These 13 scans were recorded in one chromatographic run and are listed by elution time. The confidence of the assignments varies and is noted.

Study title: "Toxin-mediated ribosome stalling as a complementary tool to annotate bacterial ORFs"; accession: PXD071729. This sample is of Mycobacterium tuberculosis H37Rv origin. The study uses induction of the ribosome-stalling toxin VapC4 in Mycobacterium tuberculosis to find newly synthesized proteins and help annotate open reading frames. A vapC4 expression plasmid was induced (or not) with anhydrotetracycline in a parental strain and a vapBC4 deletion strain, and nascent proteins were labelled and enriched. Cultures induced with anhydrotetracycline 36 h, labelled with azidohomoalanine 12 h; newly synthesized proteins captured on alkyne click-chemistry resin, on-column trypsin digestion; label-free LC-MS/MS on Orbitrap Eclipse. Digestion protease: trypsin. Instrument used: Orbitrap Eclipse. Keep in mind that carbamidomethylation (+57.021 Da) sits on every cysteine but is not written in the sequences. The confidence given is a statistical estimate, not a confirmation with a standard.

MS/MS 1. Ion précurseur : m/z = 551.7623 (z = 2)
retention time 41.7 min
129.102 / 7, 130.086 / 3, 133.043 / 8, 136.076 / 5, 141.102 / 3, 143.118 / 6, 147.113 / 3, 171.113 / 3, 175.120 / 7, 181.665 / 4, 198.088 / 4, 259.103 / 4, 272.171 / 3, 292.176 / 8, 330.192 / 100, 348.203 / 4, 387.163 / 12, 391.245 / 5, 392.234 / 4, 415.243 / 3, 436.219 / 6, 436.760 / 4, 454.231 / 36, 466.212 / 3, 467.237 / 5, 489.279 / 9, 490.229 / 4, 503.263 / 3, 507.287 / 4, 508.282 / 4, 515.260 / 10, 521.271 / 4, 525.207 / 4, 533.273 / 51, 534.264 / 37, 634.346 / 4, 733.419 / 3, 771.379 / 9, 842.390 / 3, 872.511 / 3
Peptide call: GLCPFHNEK via the M+1 peak
Conf.: 0.40
Explained peaks:
129.102 / 7 (y1-H2O), 130.086 / 3 (y1-NH3), 133.043 / 8 (imm C(cam)), 136.076 / 5 (n/a), 141.102 / 3 (n/a), 143.118 / 6 (a2), 147.113 / 3 (y1), 171.113 / 3 (b2), 175.120 / 7 (n/a), 181.665 / 4 (n/a), 198.088 / 4 (n/a), 259.103 / 4 (n/a), 272.171 / 3 (n/a), 292.176 / 8 (n/a), 330.192 / 100 (n/a), 348.203 / 4 (n/a), 387.163 / 12 (n/a), 391.245 / 5 (n/a), 392.234 / 4 (n/a), 415.243 / 3 (n/a), 436.219 / 6 (n/a), 436.760 / 4 (n/a), 454.231 / 36 (n/a), 466.212 / 3 (y7^2), 467.237 / 5 (n/a), 489.279 / 9 (n/a), 490.229 / 4 (n/a), 503.263 / 3 (n/a), 507.287 / 4 (n/a), 508.282 / 4 (n/a), 515.260 / 10 (n/a), 521.271 / 4 (n/a), 525.207 / 4 (n/a), 533.273 / 51 (n/a), 534.264 / 37 (n/a), 634.346 / 4 (n/a), 733.419 / 3 (n/a), 771.379 / 9 (y6), 842.390 / 3 (n/a), 872.511 / 3 (n/a)

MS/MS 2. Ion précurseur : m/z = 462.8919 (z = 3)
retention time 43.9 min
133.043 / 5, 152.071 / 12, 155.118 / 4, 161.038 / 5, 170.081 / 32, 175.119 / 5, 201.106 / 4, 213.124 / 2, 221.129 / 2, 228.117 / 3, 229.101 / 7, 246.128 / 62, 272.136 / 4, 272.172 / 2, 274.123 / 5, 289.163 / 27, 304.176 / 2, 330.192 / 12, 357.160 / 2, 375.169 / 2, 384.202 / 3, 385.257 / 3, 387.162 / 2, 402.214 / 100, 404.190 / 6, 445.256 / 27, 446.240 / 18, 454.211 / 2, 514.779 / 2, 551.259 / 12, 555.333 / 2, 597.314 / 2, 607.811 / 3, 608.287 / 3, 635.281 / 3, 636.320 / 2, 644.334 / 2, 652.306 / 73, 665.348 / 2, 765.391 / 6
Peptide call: DGGEIRN(deam)GSDLPR
Conf.: 0.85
PTMs: deamidation on N7 | Chemical formula: C55H91N19O23 | Share of listed intensity explained: 4%
Explained peaks:
133.043 / 5 (n/a), 152.071 / 12 (n/a), 155.118 / 4 (n/a), 161.038 / 5 (n/a), 170.081 / 32 (n/a), 175.119 / 5 (y1), 201.106 / 4 (n/a), 213.124 / 2 (n/a), 221.129 / 2 (n/a), 228.117 / 3 (n/a), 229.101 / 7 (n/a), 246.128 / 62 (n/a), 272.136 / 4 (n/a), 272.172 / 2 (y2), 274.123 / 5 (n/a), 289.163 / 27 (n/a), 304.176 / 2 (n/a), 330.192 / 12 (n/a), 357.160 / 2 (n/a), 375.169 / 2 (n/a), 384.202 / 3 (n/a), 385.257 / 3 (y3), 387.162 / 2 (n/a), 402.214 / 100 (n/a), 404.190 / 6 (n/a), 445.256 / 27 (n/a), 446.240 / 18 (n/a), 454.211 / 2 (n/a), 514.779 / 2 (y9^2), 551.259 / 12 (n/a), 555.333 / 2 (n/a), 597.314 / 2 (n/a), 607.811 / 3 (y11^2), 608.287 / 3 (n/a), 635.281 / 3 (n/a), 636.320 / 2 (y12^2), 644.334 / 2 (y6), 652.306 / 73 (n/a), 665.348 / 2 (n/a), 765.391 / 6 (n/a)

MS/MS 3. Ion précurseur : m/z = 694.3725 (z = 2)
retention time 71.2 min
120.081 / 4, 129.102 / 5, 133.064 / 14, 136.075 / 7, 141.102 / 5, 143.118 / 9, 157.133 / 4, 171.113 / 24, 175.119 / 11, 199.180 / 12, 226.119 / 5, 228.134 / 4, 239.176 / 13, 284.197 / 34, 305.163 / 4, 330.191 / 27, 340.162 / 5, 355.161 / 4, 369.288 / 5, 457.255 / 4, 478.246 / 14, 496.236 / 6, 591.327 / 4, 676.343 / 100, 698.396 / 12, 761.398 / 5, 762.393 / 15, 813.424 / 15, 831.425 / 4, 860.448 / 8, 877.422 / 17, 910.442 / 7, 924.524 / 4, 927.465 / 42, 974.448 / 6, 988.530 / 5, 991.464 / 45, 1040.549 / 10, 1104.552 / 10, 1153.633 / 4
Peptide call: VALINN(deam)GNLGM(ox)VR
Conf.: 0.99
PTMs: deamidation on N6 and oxidation on M11 | Chemical formula: C58H102N18O19S | Share of listed intensity explained: 51%
Explained peaks:
120.081 / 4 (n/a), 129.102 / 5 (n/a), 133.064 / 14 (n/a), 136.075 / 7 (n/a), 141.102 / 5 (n/a), 143.118 / 9 (a2), 157.133 / 4 (n/a), 171.113 / 24 (b2), 175.119 / 11 (y1), 199.180 / 12 (n/a), 226.119 / 5 (n/a), 228.134 / 4 (n/a), 239.176 / 13 (n/a), 284.197 / 34 (b3), 305.163 / 4 (n/a), 330.191 / 27 (n/a), 340.162 / 5 (n/a), 355.161 / 4 (n/a), 369.288 / 5 (n/a), 457.255 / 4 (n/a), 478.246 / 14 (y4), 496.236 / 6 (y9^2), 591.327 / 4 (y5), 676.343 / 100 (n/a), 698.396 / 12 (y7-CH4SO), 761.398 / 5 (n/a), 762.393 / 15 (y7), 813.424 / 15 (y8-CH4SO), 831.425 / 4 (n/a), 860.448 / 8 (n/a), 877.422 / 17 (y8), 910.442 / 7 (n/a), 924.524 / 4 (n/a), 927.465 / 42 (y9-CH4SO), 974.448 / 6 (n/a), 988.530 / 5 (n/a), 991.464 / 45 (y9), 1040.549 / 10 (y10-CH4SO), 1104.552 / 10 (y10), 1153.633 / 4 (y11-CH4SO)

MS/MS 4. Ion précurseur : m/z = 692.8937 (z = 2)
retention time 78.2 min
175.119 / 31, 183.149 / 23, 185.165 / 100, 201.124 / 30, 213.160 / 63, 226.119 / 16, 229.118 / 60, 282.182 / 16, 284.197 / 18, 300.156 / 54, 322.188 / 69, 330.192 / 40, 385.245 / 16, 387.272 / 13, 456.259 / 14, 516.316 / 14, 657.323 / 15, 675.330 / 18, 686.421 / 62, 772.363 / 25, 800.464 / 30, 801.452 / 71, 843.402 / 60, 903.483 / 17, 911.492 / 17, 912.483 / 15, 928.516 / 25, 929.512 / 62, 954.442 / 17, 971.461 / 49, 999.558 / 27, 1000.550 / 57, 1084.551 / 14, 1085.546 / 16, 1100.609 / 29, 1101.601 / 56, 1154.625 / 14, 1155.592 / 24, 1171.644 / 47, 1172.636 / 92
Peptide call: LVATAQN(deam)GLEVLR
Conf.: 0.98
PTMs: deamidation on N7 | Chemical formula: C60H105N17O20 | Share of listed intensity explained: 64%
Explained peaks:
175.119 / 31 (y1), 183.149 / 23 (n/a), 185.165 / 100 (a2), 201.124 / 30 (int EV-CO), 213.160 / 63 (b2), 226.119 / 16 (n/a), 229.118 / 60 (int EV), 282.182 / 16 (n/a), 284.197 / 18 (b3), 300.156 / 54 (int GLE), 322.188 / 69 (n/a), 330.192 / 40 (n/a), 385.245 / 16 (b4), 387.272 / 13 (y3), 456.259 / 14 (y8-H2O^2), 516.316 / 14 (y4), 657.323 / 15 (n/a), 675.330 / 18 (n/a), 686.421 / 62 (y6), 772.363 / 25 (n/a), 800.464 / 30 (n/a), 801.452 / 71 (y7), 843.402 / 60 (n/a), 903.483 / 17 (n/a), 911.492 / 17 (y8-H2O), 912.483 / 15 (y8-NH3), 928.516 / 25 (n/a), 929.512 / 62 (y8), 954.442 / 17 (n/a), 971.461 / 49 (n/a), 999.558 / 27 (n/a), 1000.550 / 57 (y9), 1084.551 / 14 (y10-NH3), 1085.546 / 16 (y10-NH3 M+1), 1100.609 / 29 (n/a), 1101.601 / 56 (y10), 1154.625 / 14 (y11-H2O), 1155.592 / 24 (y11-NH3), 1171.644 / 47 (n/a), 1172.636 / 92 (y11)

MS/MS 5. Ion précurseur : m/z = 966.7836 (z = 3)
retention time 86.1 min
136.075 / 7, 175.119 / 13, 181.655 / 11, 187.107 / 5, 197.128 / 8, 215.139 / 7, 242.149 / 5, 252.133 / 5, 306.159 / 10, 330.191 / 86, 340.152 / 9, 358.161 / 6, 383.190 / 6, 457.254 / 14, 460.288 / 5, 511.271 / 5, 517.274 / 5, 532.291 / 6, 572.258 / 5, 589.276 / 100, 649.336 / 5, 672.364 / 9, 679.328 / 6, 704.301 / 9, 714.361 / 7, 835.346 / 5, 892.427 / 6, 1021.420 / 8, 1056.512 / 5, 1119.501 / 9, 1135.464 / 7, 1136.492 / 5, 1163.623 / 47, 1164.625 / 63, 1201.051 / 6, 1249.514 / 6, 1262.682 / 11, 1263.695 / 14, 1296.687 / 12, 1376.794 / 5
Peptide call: no reliable match

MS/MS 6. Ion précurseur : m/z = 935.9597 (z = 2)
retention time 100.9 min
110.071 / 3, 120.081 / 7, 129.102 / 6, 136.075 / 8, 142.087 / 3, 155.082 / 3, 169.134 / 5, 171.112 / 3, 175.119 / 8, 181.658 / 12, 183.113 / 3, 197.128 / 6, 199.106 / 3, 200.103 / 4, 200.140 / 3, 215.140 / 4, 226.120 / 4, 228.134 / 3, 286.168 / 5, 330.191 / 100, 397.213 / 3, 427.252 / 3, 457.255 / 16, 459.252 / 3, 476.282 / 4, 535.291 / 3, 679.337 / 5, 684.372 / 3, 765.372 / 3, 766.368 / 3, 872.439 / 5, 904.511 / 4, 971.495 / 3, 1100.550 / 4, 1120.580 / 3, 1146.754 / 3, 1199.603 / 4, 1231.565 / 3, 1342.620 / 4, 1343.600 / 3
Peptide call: EDVDIVVEVMGPVEPSR via the M+1 peak
Conf.: 0.60
Other contenders: ASEELAAHESAVAELSTR [0.05]
More than one peptide fits the precursor and some of the fragments.
Explained peaks (best match):
110.071 / 3 (n/a), 120.081 / 7 (n/a), 129.102 / 6 (n/a), 136.075 / 8 (n/a), 142.087 / 3 (n/a), 155.082 / 3 (n/a), 169.134 / 5 (n/a), 171.112 / 3 (n/a), 175.119 / 8 (y1), 181.658 / 12 (n/a), 183.113 / 3 (n/a), 197.128 / 6 (n/a), 199.106 / 3 (n/a), 200.103 / 4 (n/a), 200.140 / 3 (n/a), 215.140 / 4 (n/a), 226.120 / 4 (n/a), 228.134 / 3 (n/a), 286.168 / 5 (n/a), 330.191 / 100 (n/a), 397.213 / 3 (n/a), 427.252 / 3 (n/a), 457.255 / 16 (n/a), 459.252 / 3 (n/a), 476.282 / 4 (n/a), 535.291 / 3 (n/a), 679.337 / 5 (n/a), 684.372 / 3 (y6), 765.372 / 3 (n/a), 766.368 / 3 (n/a), 872.439 / 5 (y8), 904.511 / 4 (n/a), 971.495 / 3 (y9), 1100.550 / 4 (y10), 1120.580 / 3 (n/a), 1146.754 / 3 (n/a), 1199.603 / 4 (y11), 1231.565 / 3 (n/a), 1342.620 / 4 (n/a), 1343.600 / 3 (n/a)

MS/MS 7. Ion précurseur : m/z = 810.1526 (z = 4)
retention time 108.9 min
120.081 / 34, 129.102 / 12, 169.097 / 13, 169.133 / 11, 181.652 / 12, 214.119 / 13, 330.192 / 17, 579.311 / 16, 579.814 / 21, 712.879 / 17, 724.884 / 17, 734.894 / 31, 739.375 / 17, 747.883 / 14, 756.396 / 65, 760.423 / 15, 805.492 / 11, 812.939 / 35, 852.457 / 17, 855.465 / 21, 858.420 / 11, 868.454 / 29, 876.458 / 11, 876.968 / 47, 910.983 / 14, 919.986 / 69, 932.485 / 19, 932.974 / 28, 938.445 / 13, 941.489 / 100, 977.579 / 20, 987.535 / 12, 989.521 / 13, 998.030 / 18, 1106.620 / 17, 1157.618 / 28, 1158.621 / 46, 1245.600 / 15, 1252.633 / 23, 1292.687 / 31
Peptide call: no reliable match

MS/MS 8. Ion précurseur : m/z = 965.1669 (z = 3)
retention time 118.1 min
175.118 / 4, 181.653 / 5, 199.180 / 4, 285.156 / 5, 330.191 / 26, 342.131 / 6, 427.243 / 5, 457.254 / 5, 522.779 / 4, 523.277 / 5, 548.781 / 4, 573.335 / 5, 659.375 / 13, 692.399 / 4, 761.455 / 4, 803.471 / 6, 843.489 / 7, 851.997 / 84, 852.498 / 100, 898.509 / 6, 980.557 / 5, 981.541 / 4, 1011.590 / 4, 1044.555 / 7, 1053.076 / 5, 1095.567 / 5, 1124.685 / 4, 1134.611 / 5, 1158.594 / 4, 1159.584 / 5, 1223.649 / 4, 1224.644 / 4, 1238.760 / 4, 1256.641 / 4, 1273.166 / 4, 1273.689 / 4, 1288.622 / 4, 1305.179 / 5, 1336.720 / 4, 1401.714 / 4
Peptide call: LGNPDEYGALVLHIIEN(deam)PM(ox)LNGEVIR
Conf.: 0.75
Other contenders: LGNPDEYGALVLHIIENPM(ox)LN(deam)GEVIR [0.10]
The doubt is over which residue is modified.
Explained peaks (best match):
175.118 / 4 (y1), 181.653 / 5 (n/a), 199.180 / 4 (n/a), 285.156 / 5 (b3), 330.191 / 26 (n/a), 342.131 / 6 (n/a), 427.243 / 5 (n/a), 457.254 / 5 (n/a), 522.779 / 4 (y9^2), 523.277 / 5 (y9^2 M+1), 548.781 / 4 (n/a), 573.335 / 5 (y5), 659.375 / 13 (n/a), 692.399 / 4 (n/a), 761.455 / 4 (n/a), 803.471 / 6 (n/a), 843.489 / 7 (n/a), 851.997 / 84 (n/a), 852.498 / 100 (n/a), 898.509 / 6 (n/a), 980.557 / 5 (y9-CH4SO), 981.541 / 4 (n/a), 1011.590 / 4 (n/a), 1044.555 / 7 (y9), 1053.076 / 5 (y19^2), 1095.567 / 5 (n/a), 1124.685 / 4 (n/a), 1134.611 / 5 (y20^2), 1158.594 / 4 (n/a), 1159.584 / 5 (y10), 1223.649 / 4 (n/a), 1224.644 / 4 (b12-H2O), 1238.760 / 4 (n/a), 1256.641 / 4 (y22^2), 1273.166 / 4 (y23-CH4SO^2), 1273.689 / 4 (n/a), 1288.622 / 4 (y11), 1305.179 / 5 (y23^2), 1336.720 / 4 (n/a), 1401.714 / 4 (y12)

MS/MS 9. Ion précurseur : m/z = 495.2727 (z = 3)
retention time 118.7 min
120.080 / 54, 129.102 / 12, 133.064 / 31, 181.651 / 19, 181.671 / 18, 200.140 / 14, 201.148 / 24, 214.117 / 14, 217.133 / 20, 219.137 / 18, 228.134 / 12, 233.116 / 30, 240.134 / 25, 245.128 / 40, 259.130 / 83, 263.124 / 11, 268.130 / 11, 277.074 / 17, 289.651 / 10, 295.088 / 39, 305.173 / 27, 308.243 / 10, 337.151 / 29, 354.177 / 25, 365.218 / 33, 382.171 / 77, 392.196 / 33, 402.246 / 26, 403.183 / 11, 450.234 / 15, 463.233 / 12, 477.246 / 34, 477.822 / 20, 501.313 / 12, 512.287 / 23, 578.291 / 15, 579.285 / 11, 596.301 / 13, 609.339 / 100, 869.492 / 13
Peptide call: EGVNLTFLPFFAK via the M+1 peak
Conf.: 0.90
PTMs: none | Chemical formula: C73H107N15O18 | Share of listed intensity explained: 41%
Explained peaks:
120.080 / 54 (imm F), 129.102 / 12 (y1-H2O), 133.064 / 31 (n/a), 181.651 / 19 (n/a), 181.671 / 18 (n/a), 200.140 / 14 (y2-H2O), 201.148 / 24 (n/a), 214.117 / 14 (n/a), 217.133 / 20 (n/a), 219.137 / 18 (n/a), 228.134 / 12 (n/a), 233.116 / 30 (n/a), 240.134 / 25 (n/a), 245.128 / 40 (n/a), 259.130 / 83 (n/a), 263.124 / 11 (n/a), 268.130 / 11 (b3-H2O), 277.074 / 17 (n/a), 289.651 / 10 (n/a), 295.088 / 39 (n/a), 305.173 / 27 (y5^2), 308.243 / 10 (n/a), 337.151 / 29 (n/a), 354.177 / 25 (n/a), 365.218 / 33 (y3), 382.171 / 77 (b4-H2O), 392.196 / 33 (int PFF), 402.246 / 26 (n/a), 403.183 / 11 (n/a), 450.234 / 15 (n/a), 463.233 / 12 (int PFFA), 477.246 / 34 (n/a), 477.822 / 20 (n/a), 501.313 / 12 (n/a), 512.287 / 23 (y4), 578.291 / 15 (n/a), 579.285 / 11 (n/a), 596.301 / 13 (b6-H2O), 609.339 / 100 (y5), 869.492 / 13 (y7)

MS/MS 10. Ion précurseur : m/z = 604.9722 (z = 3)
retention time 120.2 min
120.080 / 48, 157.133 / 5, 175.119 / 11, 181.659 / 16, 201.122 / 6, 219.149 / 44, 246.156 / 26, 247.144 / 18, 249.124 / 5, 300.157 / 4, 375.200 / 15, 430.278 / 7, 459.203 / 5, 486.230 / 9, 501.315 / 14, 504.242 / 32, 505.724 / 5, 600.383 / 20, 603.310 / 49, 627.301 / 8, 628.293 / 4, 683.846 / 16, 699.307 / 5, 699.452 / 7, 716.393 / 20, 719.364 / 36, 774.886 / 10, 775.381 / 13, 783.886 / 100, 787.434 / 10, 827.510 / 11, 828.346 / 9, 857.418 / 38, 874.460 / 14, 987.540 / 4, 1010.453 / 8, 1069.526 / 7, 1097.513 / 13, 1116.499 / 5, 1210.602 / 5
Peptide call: VFEALDELSAIVEEAR with a sodium ion in place of a proton (+21.982 Da); the site is not settled
Conf.: 0.90
Explained peaks:
120.080 / 48 (imm F), 157.133 / 5 (n/a), 175.119 / 11 (y1), 181.659 / 16 (n/a), 201.122 / 6 (int LS), 219.149 / 44 (a2), 246.156 / 26 (y2), 247.144 / 18 (b2), 249.124 / 5 (n/a), 300.157 / 4 (n/a), 375.200 / 15 (y3), 430.278 / 7 (n/a), 459.203 / 5 (n/a), 486.230 / 9 (y4-H2O), 501.315 / 14 (n/a), 504.242 / 32 (y4), 505.724 / 5 (n/a), 600.383 / 20 (n/a), 603.310 / 49 (y5), 627.301 / 8 (y11^2), 628.293 / 4 (n/a), 683.846 / 16 (y12^2), 699.307 / 5 (n/a), 699.452 / 7 (n/a), 716.393 / 20 (y6), 719.364 / 36 (y13^2), 774.886 / 10 (y14-H2O^2), 775.381 / 13 (y14-H2O^2 M+1), 783.886 / 100 (y14^2), 787.434 / 10 (y7), 827.510 / 11 (n/a), 828.346 / 9 (n/a), 857.418 / 38 (y15^2), 874.460 / 14 (y8), 987.540 / 4 (y9), 1010.453 / 8 (n/a), 1069.526 / 7 (n/a), 1097.513 / 13 (b10), 1116.499 / 5 (n/a), 1210.602 / 5 (b11)

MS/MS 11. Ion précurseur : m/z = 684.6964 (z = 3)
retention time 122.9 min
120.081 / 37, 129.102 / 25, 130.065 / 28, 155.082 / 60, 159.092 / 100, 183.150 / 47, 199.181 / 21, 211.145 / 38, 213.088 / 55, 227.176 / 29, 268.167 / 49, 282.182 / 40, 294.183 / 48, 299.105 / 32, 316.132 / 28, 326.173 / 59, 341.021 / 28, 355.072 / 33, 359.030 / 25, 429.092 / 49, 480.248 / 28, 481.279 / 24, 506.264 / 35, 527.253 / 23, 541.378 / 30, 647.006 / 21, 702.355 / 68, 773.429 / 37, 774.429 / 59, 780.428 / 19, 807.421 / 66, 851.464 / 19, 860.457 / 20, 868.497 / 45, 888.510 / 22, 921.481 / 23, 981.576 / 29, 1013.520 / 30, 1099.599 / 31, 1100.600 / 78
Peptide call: LPDIPIPGLPDIPGLPDFK and a calcium ion in place of two protons (+37.947 Da), position not fixed by the fragments
Conf.: 0.40
Explained peaks:
120.081 / 37 (imm F), 129.102 / 25 (y1-H2O), 130.065 / 28 (n/a), 155.082 / 60 (n/a), 159.092 / 100 (n/a), 183.150 / 47 (a2), 199.181 / 21 (n/a), 211.145 / 38 (b2), 213.088 / 55 (n/a), 227.176 / 29 (n/a), 268.167 / 49 (int IPG), 282.182 / 40 (n/a), 294.183 / 48 (y2), 299.105 / 32 (n/a), 316.132 / 28 (n/a), 326.173 / 59 (b3), 341.021 / 28 (n/a), 355.072 / 33 (n/a), 359.030 / 25 (n/a), 429.092 / 49 (n/a), 480.248 / 28 (int PGLPD), 481.279 / 24 (n/a), 506.264 / 35 (y4), 527.253 / 23 (n/a), 541.378 / 30 (n/a), 647.006 / 21 (y18^3), 702.355 / 68 (y13^2), 773.429 / 37 (y7), 774.429 / 59 (n/a), 780.428 / 19 (n/a), 807.421 / 66 (y15^2), 851.464 / 19 (n/a), 860.457 / 20 (n/a), 868.497 / 45 (y8-H2O), 888.510 / 22 (n/a), 921.481 / 23 (y17^2), 981.576 / 29 (n/a), 1013.520 / 30 (n/a), 1099.599 / 31 (n/a), 1100.600 / 78 (n/a)

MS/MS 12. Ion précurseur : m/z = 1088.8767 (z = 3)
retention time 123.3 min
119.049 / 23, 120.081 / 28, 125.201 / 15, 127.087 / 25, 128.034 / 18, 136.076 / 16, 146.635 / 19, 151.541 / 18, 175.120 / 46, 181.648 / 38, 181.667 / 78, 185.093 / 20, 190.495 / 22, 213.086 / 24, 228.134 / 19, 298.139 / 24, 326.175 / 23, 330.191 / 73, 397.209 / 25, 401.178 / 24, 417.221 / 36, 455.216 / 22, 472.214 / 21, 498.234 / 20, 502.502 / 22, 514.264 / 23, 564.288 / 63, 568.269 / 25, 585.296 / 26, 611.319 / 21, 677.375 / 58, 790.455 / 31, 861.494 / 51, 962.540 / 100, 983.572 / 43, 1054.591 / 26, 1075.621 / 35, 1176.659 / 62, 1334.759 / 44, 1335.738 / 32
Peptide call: AGNSAIAAQVEMEPDLEGM(ox)GTTLTAILFAGNR
Conf.: 0.55
Other contenders: AGNSAIAAQVEM(ox)EPDLEGMGTTLTAILFAGNR [0.35]
The doubt is over which residue is modified.
Explained peaks (best match):
119.049 / 23 (n/a), 120.081 / 28 (imm F), 125.201 / 15 (n/a), 127.087 / 25 (n/a), 128.034 / 18 (n/a), 136.076 / 16 (n/a), 146.635 / 19 (n/a), 151.541 / 18 (n/a), 175.120 / 46 (y1), 181.648 / 38 (n/a), 181.667 / 78 (n/a), 185.093 / 20 (int PD-CO), 190.495 / 22 (n/a), 213.086 / 24 (int PD), 228.134 / 19 (int QV), 298.139 / 24 (n/a), 326.175 / 23 (n/a), 330.191 / 73 (n/a), 397.209 / 25 (n/a), 401.178 / 24 (b5), 417.221 / 36 (y4), 455.216 / 22 (int EPDL), 472.214 / 21 (n/a), 498.234 / 20 (n/a), 502.502 / 22 (n/a), 514.264 / 23 (b6), 564.288 / 63 (y5), 568.269 / 25 (b7-NH3), 585.296 / 26 (b7), 611.319 / 21 (n/a), 677.375 / 58 (y6), 790.455 / 31 (y7), 861.494 / 51 (y8), 962.540 / 100 (y9), 983.572 / 43 (n/a), 1054.591 / 26 (n/a), 1075.621 / 35 (y10), 1176.659 / 62 (y11), 1334.759 / 44 (y13), 1335.738 / 32 (n/a)

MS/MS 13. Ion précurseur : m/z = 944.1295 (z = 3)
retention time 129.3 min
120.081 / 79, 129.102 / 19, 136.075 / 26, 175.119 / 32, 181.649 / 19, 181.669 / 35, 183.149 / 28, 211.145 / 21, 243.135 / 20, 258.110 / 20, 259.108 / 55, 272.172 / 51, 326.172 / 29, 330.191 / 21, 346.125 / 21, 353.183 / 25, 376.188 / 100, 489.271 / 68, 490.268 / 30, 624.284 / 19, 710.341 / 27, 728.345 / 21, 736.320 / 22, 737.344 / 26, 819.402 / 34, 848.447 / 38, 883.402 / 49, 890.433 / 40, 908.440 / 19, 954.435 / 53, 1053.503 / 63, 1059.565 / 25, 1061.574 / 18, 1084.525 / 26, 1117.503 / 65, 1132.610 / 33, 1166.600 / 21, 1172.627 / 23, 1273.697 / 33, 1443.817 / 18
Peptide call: EQLEDLIQDPLTGFIYAFDDM(ox)LAR via the M+1 peak
Conf.: 0.90
PTMs: oxidation on M21 | Chemical formula: C127H193N29O42S | Share of listed intensity explained: 45%
Explained peaks:
120.081 / 79 (imm F), 129.102 / 19 (n/a), 136.075 / 26 (imm Y), 175.119 / 32 (y1), 181.649 / 19 (n/a), 181.669 / 35 (n/a), 183.149 / 28 (n/a), 211.145 / 21 (n/a), 243.135 / 20 (n/a), 258.110 / 20 (b2), 259.108 / 55 (n/a), 272.172 / 51 (n/a), 326.172 / 29 (int DPL), 330.191 / 21 (n/a), 346.125 / 21 (n/a), 353.183 / 25 (b3-H2O), 376.188 / 100 (n/a), 489.271 / 68 (n/a), 490.268 / 30 (n/a), 624.284 / 19 (n/a), 710.341 / 27 (b6-H2O), 728.345 / 21 (b6), 736.320 / 22 (y6), 737.344 / 26 (n/a), 819.402 / 34 (y7-CH4SO), 848.447 / 38 (n/a), 883.402 / 49 (y7), 890.433 / 40 (y8-CH4SO), 908.440 / 19 (n/a), 954.435 / 53 (y8), 1053.503 / 63 (y9-CH4SO), 1059.565 / 25 (n/a), 1061.574 / 18 (n/a), 1084.525 / 26 (b9), 1117.503 / 65 (y9), 1132.610 / 33 (n/a), 1166.600 / 21 (n/a), 1172.627 / 23 (n/a), 1273.697 / 33 (n/a), 1443.817 / 18 (n/a)